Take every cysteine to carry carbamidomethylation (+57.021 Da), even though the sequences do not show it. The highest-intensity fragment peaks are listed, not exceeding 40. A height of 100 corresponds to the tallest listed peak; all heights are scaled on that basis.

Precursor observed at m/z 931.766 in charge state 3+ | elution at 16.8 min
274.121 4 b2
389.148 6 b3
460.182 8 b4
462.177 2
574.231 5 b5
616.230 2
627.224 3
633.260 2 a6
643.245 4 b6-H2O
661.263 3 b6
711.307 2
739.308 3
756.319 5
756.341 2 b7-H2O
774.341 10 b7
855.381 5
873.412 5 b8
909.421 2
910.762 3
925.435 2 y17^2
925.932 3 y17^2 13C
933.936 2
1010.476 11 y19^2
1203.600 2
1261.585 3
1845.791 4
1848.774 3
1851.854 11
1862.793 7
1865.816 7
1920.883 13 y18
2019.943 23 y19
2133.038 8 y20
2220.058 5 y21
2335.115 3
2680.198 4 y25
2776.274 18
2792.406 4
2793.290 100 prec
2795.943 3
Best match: LCDANSIVASASYTTLTSGHHLM(ox)GDR
Estimated probability: 90%
Molecular formula: C115H185N35O42S2 | Calculated monoisotopic mass: 2792.2858 Da | Explained intensity: 70% | From protein: Uncharacterized protein (Amuc_0435, B2UNG1) | Location: 84-109 | Taxon: Akkermansia muciniphila | Measured neutral mass: 2792.276 Da

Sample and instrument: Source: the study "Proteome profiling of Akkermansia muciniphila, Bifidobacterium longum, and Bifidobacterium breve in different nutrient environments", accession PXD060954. The origin of the sample is Akkermansia muciniphila ATCC BAA-835. The sample: strain: ATCC BAA-835; treatment: monoculture; medium: BHI base medium; material: cell pellet; time: 24 h. Proteins were subjected to digestion with trypsin. What were the spectra measured on? timsTOF Pro.